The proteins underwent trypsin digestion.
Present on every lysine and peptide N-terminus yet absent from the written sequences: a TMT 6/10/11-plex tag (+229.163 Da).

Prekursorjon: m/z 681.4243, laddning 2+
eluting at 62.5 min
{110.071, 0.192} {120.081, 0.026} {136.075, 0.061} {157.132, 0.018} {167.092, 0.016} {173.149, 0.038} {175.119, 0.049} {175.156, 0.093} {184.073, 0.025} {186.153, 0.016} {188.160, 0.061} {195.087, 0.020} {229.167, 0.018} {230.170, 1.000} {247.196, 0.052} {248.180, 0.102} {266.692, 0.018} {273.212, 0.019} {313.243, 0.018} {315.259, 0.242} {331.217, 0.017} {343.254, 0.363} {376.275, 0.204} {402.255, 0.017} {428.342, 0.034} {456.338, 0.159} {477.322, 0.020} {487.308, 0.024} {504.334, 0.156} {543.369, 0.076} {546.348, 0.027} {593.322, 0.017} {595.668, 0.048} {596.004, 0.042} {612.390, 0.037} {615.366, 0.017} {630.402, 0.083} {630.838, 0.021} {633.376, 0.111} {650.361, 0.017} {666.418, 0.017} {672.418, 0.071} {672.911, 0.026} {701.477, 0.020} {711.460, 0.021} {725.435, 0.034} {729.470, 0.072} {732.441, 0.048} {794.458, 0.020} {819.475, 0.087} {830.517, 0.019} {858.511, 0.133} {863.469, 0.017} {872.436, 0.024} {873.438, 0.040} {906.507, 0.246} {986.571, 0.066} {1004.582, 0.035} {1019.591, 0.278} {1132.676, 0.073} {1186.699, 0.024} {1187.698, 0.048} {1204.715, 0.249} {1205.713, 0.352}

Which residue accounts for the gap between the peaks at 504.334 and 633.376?
That is a gap of 129.042, so it matches glutamate (E) (residue mass 129.043).

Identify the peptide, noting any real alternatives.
{"IISSVEQK": "99%"}

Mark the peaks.
230.170 (tag ion); 315.259 (a1); 343.254 (b1); 376.275 (y1); 428.342 (a2); 456.338 (b2); 487.308 (y2-NH3); 504.334 (y2); 543.369 (b3); 612.390 (b4-H2O); 615.366 (y3-H2O); 630.402 (b4); 633.376 (y3); 672.418 (parent-H2O^2); 672.911 (parent-NH3^2); 701.477 (a5); 711.460 (b5-H2O); 729.470 (b5); 732.441 (y4); 819.475 (y5); 830.517 (a6); 858.511 (b6); 906.507 (y6); 986.571 (b7); 1019.591 (y7)